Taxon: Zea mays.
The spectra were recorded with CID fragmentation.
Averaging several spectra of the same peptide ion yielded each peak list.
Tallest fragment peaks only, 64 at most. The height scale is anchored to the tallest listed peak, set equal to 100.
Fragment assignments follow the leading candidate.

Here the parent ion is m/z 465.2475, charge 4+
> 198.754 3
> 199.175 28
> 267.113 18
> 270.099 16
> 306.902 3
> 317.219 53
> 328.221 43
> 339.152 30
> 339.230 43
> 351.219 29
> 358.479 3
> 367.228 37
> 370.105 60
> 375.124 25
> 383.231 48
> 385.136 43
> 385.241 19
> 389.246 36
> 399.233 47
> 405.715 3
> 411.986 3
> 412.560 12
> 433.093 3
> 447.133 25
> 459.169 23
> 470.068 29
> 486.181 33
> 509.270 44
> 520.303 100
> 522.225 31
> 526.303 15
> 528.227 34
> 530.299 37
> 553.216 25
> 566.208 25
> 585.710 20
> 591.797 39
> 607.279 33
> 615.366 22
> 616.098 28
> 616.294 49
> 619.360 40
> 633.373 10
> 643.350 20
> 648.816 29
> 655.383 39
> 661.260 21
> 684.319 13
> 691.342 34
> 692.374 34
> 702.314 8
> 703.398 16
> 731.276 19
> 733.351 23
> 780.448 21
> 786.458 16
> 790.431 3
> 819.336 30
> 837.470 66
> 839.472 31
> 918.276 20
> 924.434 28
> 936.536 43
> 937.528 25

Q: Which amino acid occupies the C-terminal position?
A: Lysine (K)

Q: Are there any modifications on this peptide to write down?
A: No modifications to list.

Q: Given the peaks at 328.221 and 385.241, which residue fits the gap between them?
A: A difference of 57.020 is observed; it matches glycine (G), residue mass 57.021.

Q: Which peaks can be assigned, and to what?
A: 383.231 y3 +VHK; 520.303 y4 +H; 633.373 y5 +L; 780.448 y6 +F; 837.470 y7 +G; 936.536 y8 +V; 591.797 y10^2 +DM; 328.221 b3 +LLT; 385.241 b4 +G; 367.228 b4-H2O; 530.299 b5-H2O; 937.528 y8+i

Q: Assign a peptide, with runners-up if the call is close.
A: LLTGYQDMVGFLHVHK (confidence 99%)

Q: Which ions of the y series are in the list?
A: y3, y4, y5, y6, y7, y8 and y10.

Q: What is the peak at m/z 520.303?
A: Peak at m/z 520.303, assigned y4: the last 4 residues (HVHK), charge 1+.

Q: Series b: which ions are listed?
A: b3 and b4.

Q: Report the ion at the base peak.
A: The ion at m/z 520.303 is y4, corresponding to the last 4 residues (HVHK), charge 1+.